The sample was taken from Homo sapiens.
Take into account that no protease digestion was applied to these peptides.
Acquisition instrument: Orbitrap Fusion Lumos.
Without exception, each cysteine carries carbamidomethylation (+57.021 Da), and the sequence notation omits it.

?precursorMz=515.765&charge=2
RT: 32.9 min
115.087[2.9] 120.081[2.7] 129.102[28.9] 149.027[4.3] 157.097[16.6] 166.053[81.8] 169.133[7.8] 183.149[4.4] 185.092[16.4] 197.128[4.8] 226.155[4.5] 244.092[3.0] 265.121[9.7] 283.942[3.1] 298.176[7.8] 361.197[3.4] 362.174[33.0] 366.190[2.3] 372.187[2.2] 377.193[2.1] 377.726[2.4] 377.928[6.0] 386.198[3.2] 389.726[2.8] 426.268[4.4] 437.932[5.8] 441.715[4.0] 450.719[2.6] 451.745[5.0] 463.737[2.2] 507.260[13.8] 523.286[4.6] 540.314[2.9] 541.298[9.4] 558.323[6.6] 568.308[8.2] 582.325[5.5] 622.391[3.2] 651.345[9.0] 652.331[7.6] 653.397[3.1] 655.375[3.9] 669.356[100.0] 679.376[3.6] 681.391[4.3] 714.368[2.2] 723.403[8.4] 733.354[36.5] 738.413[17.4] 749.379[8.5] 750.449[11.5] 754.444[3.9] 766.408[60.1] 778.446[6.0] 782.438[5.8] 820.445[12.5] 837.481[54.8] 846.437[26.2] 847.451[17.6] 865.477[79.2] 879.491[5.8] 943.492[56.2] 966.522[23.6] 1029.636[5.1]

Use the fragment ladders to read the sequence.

The precursor ion (m/z 515.765, charge 2+) has a neutral mass of 1029.515 Da.

In the y series, reading runs from the C-terminus and begins at water plus a proton (19.018):
y1 166.053: +147.035 = M(+15.99)
y2 265.121: +99.068 = V
y3 362.174: +97.053 = P
y? 733.354: +371.180 = a gap (residues unknown)
y? 846.437: +113.083 = L/I
y? 943.492: +97.055 = P
Taking the last y ion from MH+ leaves 87.03 = S

Take a proton (1.007) as the start and read the b series from the N-terminus:
b2 185.092: +184.085 = perhaps P + S (order unknown)
b3 298.176: +113.084 = L/I
b4 426.268: +128.092 = K
b5 541.298: +115.030 = D
b6 669.356: +128.058 = Q
b7 766.408: +97.052 = P
b8 865.477: +99.069 = V
Step from the final b ion to the whole peptide (MH+ - H2O): 147.04 = M(+15.99)

The peptide in the match is SPIKDQPVM[+15.9949], at 1029.516 Da by calculation. The masses do not tell L from I, so that choice is not read from the ladders.

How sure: secure
Fragment matches:
157.10: a2+
166.05: y1+
169.13: internal PV-CO
185.09: b2+
197.13: internal PV
244.09: internal DQ
265.12: y2+
298.18: b3+
362.17: y3+
372.19: internal KDQ
426.27: b4+
463.74: y8-NH3++
523.29: b5-H2O+
541.30: b5+
582.33: internal PIKDQ
651.35: b6-H2O+
652.33: b6-NH3+
669.36: b6+
679.38: internal PIKDQP
733.35: y6+
738.41: a7+
749.38: b7-NH3+
766.41: b7+
782.44: y7-CH4SO+
837.48: a8+
846.44: y7+
865.48: b8+
879.49: y8-CH4SO+
943.49: y8+